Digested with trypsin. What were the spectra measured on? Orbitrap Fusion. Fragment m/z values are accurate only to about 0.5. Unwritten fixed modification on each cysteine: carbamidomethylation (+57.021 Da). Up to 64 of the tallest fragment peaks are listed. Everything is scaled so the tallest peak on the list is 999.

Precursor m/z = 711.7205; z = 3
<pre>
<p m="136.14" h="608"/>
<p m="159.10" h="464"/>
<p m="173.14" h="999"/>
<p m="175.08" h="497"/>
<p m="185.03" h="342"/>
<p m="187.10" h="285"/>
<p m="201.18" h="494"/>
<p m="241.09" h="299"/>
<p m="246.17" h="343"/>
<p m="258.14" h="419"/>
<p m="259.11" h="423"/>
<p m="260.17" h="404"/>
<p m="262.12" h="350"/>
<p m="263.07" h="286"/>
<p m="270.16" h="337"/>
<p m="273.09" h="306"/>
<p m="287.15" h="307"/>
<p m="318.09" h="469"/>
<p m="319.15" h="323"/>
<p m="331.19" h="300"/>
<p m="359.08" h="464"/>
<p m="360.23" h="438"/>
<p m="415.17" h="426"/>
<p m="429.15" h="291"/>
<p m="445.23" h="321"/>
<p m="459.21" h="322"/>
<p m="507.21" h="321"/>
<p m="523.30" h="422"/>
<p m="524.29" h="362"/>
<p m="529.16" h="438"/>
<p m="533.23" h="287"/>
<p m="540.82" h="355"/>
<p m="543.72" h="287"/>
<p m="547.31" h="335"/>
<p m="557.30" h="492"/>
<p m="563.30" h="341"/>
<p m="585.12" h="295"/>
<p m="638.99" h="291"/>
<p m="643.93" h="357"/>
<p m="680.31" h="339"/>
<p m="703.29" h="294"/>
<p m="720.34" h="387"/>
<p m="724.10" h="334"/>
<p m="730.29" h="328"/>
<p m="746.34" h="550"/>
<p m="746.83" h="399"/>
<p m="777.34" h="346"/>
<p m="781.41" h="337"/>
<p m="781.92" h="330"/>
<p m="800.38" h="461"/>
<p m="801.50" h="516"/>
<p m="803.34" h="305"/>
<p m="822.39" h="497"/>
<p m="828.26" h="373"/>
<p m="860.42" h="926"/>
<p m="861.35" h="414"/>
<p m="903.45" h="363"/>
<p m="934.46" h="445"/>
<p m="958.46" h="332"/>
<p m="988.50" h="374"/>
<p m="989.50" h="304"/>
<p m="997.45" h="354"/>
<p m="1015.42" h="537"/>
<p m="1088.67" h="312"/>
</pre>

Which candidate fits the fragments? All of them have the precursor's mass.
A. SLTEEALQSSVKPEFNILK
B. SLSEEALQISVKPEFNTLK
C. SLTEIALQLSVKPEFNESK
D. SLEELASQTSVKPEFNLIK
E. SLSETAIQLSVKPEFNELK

Answer: D

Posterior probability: 99%
What each peak is: 173.14 [a2] | 187.10 [y3(2+)] | 201.18 [b2] | 459.21 [b4] | 730.29 [b7] | 781.41 [y14(2+)] | 860.42 [y7] | 861.35 [y7 13C] | 988.50 [y8]